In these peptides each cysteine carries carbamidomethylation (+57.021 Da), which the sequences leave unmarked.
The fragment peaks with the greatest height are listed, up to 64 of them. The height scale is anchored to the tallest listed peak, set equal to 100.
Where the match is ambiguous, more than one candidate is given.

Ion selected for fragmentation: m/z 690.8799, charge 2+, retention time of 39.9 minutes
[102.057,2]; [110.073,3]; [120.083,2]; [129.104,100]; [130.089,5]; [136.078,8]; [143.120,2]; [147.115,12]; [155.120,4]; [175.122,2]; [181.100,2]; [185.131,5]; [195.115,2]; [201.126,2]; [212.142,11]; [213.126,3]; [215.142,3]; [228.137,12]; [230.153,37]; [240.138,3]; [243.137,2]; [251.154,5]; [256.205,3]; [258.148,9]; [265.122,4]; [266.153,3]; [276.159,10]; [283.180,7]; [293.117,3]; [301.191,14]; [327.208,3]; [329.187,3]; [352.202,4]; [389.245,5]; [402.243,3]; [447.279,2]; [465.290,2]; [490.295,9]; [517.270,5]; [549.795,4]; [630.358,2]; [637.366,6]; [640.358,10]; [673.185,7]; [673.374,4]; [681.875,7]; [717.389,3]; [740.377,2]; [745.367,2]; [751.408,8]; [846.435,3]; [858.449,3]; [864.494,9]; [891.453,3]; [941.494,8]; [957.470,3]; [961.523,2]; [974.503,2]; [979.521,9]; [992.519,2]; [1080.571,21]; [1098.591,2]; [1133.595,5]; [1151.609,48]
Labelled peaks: 102.057 imm E | 120.083 imm F | 129.104 y1-H2O | 130.089 y1-NH3 | 147.115 y1 | 212.142 b2-H2O | 213.126 b2-NH3 | 215.142 int(TI) | 228.137 int(IN) | 230.153 b2 | 243.137 int(IE) | 258.148 y2-H2O | 276.159 y2 | 283.180 b3-H2O | 301.191 b3 | 389.245 y3 | 402.243 b4 | 490.295 y4 | 517.270 b5 | 630.358 b6 | 637.366 y5 | 640.358 y11++ | 681.875 p-H2O++ | 751.408 y6 | 864.494 y7 | 974.503 b9-H2O | 979.521 y8 | 992.519 b9 | 1080.571 y9 | 1133.595 y10-H2O | 1151.609 y10
Peptide matches:
  TKATDINFTIEK: 99%
PTMs: none
Elemental formula: C61H101N15O21
Calculated mass: 1379.7296 Da
Error: +11.3 ppm
Cleavages seen: 11 of 11
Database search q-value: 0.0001
Residues the ladder does not order: none

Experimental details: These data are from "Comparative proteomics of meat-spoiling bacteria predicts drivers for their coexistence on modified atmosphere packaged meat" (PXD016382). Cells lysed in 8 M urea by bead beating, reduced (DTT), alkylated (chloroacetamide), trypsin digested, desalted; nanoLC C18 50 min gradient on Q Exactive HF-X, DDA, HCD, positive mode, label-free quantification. The sample: material: bacterial cells; medium: meat simulation medium; time: exponential growth phase. The proteins were cleaved with trypsin. How were the spectra acquired? On Q Exactive HF-X, using HCD.